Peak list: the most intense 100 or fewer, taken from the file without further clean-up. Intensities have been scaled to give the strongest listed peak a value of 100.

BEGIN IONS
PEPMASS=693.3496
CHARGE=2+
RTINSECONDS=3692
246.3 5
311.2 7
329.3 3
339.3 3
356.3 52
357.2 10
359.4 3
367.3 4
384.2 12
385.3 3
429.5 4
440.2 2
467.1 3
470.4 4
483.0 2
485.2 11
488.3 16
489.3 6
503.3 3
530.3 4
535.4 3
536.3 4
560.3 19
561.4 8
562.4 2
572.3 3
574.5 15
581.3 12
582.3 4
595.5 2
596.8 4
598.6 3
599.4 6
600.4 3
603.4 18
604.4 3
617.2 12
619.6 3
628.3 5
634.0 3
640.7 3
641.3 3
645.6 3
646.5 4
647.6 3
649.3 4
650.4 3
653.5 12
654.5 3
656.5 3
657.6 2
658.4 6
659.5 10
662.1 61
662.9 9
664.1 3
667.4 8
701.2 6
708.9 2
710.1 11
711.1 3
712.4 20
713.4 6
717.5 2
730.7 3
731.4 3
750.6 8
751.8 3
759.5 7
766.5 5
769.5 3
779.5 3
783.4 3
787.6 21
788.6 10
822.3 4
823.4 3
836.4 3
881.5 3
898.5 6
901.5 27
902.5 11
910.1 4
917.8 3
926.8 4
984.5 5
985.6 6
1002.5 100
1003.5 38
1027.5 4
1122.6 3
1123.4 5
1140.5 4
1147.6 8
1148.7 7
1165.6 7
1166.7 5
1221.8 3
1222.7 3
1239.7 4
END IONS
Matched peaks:
* 246.3 = y2
* 359.4 = y3
* 488.3 = y4
* 603.4 = y5
* 787.6 = y7
* 901.5 = y8
* 1002.5 = y9
* 1165.6 = y10
* 384.2 = b2
* 485.2 = b3
* 599.4 = b4
* 712.4 = b5
* 783.4 = b6
* 898.5 = b7
* 1027.5 = b8
* 1140.5 = b9
* 1239.7 = b10
* 769.5 = y7-H2O
* 985.6 = y9-NH3
* 1147.6 = y10-H2O
* 574.5 = y10-H2O++
* 467.1 = b3-H2O
* 581.3 = b4-H2O
* 1122.6 = b9-H2O
* 356.3 = a2
* 385.3 = b2 M+1
* 489.3 = y4 M+1
* 600.4 = b4 M+1
* 604.4 = y5 M+1
* 713.4 = b5 M+1
* 788.6 = y7 M+1
* 902.5 = y8 M+1
* 1003.5 = y9 M+1
* 1166.7 = y10 M+1
Rank 1: [Carbamidomethyl]-YYTNLADELVK, high
Molecular formula: C63H96N14O21 | Backbone bonds with an ion: 10 of 10 | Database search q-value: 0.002

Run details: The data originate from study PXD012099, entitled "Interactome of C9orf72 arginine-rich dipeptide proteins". Sample source (organism): Drosophila melanogaster. Recorded for this sample: material: brain (adult neurons); genotype: elavGS-driven polyGR (90-100 repeats) with GSTAP tag; treatment: bait: polyGR; extract: tandem affinity purification (GSTAP). The sample was digested using trypsin. Mass spectrometer LTQ Orbitrap Velos, fragmentation CID. Fragment masses are of low resolution, good to about 0.5 m/z.